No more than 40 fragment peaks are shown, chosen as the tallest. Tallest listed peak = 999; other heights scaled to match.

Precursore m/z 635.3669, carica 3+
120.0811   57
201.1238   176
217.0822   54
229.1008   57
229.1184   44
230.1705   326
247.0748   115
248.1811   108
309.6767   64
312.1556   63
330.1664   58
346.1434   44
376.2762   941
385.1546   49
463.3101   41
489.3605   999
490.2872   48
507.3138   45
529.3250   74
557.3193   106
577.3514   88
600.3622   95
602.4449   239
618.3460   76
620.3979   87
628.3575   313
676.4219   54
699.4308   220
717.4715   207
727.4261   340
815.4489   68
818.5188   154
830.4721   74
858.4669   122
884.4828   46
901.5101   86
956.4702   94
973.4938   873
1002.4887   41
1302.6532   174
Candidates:
1. RPFGVAVMDITDIIK(+229.16) (confidence 0.99)
Modified residues: a TMT 6/10/11-plex tag on K15 | Calculated monoisotopic mass: 1903.0804 Da | Share of listed intensity explained: 86% | Bonds covered: 10 of 14 | Source protein: Dedicator of cytokinesis protein 2 (DOCK2, Q92608) | Observed mass: 1903.079 Da
Identified fragments: imm. F (120.08), internal DI-CO (201.12), internal TD (217.08), internal DI (229.12), whole tag (230.17), internal MD (247.07), internal DIT-H2O (312.16), internal DIT (330.17), internal VMD (346.14), y1 (376.28), y2 (489.36), a5 (529.33), b5 (557.32), a6 (600.36), y3 (602.44), b6 (628.36), a7 (699.43), y4 (717.47), b7 (727.43), y5 (818.52), a8 (830.47), b8 (858.47), b9-NH3 (956.47), b9 (973.49), b12 (1302.65)

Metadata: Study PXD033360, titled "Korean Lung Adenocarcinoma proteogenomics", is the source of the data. In terms of species, the sample is from Homo sapiens. Experimental condition: material: lung tissue; clinical group: never-smoker lung adenocarcinoma without EGFR or ALK alteration; extract: tryptic peptides, high-pH reversed-phase fraction, global proteome; fraction: 4. The proteins underwent trypsin digestion. Fragmentation was carried out by HCD, with Q Exactive as the instrument.